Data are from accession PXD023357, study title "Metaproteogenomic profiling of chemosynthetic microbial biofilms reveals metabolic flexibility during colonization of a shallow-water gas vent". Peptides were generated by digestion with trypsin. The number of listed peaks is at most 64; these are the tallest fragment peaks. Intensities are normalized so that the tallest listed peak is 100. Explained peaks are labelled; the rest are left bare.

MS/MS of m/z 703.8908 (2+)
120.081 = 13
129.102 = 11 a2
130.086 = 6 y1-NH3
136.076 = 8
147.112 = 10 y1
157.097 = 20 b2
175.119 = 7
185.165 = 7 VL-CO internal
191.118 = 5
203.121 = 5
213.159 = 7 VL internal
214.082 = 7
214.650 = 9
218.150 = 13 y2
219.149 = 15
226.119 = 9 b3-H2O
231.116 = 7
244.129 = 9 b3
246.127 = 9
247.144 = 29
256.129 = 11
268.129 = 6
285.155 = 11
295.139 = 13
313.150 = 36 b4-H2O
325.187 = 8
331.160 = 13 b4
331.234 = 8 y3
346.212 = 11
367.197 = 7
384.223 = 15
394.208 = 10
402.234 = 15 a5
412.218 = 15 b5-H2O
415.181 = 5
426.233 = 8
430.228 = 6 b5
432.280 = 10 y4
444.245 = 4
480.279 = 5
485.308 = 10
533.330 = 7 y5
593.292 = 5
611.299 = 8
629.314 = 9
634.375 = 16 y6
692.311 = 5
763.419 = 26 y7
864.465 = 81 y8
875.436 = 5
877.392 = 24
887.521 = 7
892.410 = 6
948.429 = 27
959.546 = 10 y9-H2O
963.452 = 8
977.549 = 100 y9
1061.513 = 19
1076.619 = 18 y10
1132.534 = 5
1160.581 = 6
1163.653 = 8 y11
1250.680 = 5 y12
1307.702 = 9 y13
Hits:
* VGSSVLTETTTIAK (prob. 99%)
Monoisotopic mass: 1405.7664 Da
Precursor mass error: +0.4 ppm
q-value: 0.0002
Order taken from the database: none